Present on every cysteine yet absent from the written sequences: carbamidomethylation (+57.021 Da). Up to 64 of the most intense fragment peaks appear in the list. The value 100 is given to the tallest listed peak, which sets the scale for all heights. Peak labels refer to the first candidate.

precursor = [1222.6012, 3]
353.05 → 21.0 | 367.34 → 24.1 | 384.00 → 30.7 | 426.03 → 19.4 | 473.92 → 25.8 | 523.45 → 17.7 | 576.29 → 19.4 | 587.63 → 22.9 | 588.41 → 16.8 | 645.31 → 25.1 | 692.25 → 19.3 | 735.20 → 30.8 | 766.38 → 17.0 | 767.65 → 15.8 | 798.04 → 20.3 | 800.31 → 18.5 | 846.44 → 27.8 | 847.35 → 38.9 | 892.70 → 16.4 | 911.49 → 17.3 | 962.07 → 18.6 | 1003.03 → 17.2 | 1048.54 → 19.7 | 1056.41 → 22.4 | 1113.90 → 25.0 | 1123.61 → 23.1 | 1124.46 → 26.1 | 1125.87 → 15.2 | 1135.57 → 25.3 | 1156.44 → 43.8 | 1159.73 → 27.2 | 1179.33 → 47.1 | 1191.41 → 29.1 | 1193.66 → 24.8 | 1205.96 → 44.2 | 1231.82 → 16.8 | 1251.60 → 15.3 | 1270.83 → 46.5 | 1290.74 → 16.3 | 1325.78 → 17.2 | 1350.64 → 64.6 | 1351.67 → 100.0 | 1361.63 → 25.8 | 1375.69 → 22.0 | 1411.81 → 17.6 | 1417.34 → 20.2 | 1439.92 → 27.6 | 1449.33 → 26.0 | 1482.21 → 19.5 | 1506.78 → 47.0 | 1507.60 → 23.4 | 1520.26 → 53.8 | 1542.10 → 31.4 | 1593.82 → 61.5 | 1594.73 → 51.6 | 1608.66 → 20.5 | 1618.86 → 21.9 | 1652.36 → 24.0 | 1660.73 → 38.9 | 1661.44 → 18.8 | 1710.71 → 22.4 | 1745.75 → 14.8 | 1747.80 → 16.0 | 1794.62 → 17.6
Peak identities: y9 1123.61; y11 +NL 1350.64; y13 +GV 1506.78; y14 +S 1593.82; y24(2+) 1361.63; y30(2+) 1660.73; b6 576.29; b9 +GNV 846.44; y13+i 1507.60; y14+i 1594.73
Peptide candidates:
- TSSATQGNVVTQLSNQQQSISGVNLDEEYGNLQR	0.90
Molecular formula: C150H245N47O60
Calculated monoisotopic mass: 3664.7565 Da
Precursor mass error: +6.9 ppm
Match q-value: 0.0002
Organism: Escherichia coli
Measured neutral mass: 3664.782 Da

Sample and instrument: The material is from Escherichia coli. The proteins underwent trypsin digestion. Recorded with CID fragmentation (instrument: LTQ Orbitrap Elite). Fragment masses are of low resolution, good to about 0.5 m/z.